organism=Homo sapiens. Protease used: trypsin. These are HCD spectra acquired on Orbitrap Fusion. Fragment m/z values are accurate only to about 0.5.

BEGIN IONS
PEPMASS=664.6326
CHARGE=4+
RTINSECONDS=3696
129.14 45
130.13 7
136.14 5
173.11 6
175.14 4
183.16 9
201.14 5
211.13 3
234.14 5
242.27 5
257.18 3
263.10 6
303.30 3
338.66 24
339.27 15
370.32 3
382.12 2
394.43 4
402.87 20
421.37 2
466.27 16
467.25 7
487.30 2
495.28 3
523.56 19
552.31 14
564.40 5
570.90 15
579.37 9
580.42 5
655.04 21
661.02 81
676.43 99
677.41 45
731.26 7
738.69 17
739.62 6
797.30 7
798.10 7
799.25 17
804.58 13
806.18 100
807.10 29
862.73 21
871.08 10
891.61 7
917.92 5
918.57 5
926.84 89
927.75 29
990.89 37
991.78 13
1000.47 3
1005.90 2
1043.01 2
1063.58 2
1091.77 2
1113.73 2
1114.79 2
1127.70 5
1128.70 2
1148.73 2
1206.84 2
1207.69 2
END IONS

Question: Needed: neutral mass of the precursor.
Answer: (m/z − 1.00728) × 4 = 2654.501 Da.

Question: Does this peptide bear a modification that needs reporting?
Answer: Negative.

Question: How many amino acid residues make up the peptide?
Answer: The peptide is 22 residues long.

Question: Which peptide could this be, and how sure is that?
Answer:
  NFDLRPGVIVRDLDLKKPIYQR (secure)

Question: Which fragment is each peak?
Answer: 175.14 y1 +R | 303.30 y2 +Q | 466.27 y3 +Y | 579.37 y4 +I | 676.43 y5 +P | 338.66 y5(2+) | 804.58 y6 +K | 402.87 y6(2+) | 523.56 y8(2+) +LK | 799.25 y20(3+) | 806.18 b14(2+) | 862.73 b15(2+) +L | 926.84 b16(2+) +K | 990.89 b17(2+) +K | 661.02 b17(3+) | 234.14 a2 | 136.14 immonium Y | 677.41 y5 isotope

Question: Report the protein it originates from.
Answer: S-adenosylmethionine synthase isoform type-2 (MAT2A, P31153), residues 352 to 373.

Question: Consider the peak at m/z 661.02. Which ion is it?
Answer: m/z 661.02: b17(3+), the first 17 residues (NFDLRPGVIVRDLDLKK), charge 3+.

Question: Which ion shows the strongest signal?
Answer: m/z 806.18 is b14(2+): the first 14 residues (NFDLRPGVIVRDLD), charge 2+.